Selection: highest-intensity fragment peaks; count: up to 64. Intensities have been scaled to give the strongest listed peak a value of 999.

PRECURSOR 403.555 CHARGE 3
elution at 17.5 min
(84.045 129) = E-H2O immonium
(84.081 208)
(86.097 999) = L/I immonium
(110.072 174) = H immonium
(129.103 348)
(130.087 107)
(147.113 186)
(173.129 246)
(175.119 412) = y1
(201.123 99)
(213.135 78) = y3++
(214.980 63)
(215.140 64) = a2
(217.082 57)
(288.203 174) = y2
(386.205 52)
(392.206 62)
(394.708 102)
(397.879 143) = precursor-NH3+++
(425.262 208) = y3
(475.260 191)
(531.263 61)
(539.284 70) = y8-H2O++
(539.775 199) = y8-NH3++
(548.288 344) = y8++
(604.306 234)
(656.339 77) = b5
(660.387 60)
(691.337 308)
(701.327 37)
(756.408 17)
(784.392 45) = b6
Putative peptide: LEREQQHLR (99%)
Monoisotopic mass: 1207.6422 Da | Explained intensity: 56% | Precursor neutral mass: 1207.643 Da

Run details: The sample was prepared from Mus musculus. Recorded for this sample: material: nuclear extract; extract: GFP-trap immunoprecipitate. Cleaved with trypsin. Instrument: Q Exactive HF-X, HCD.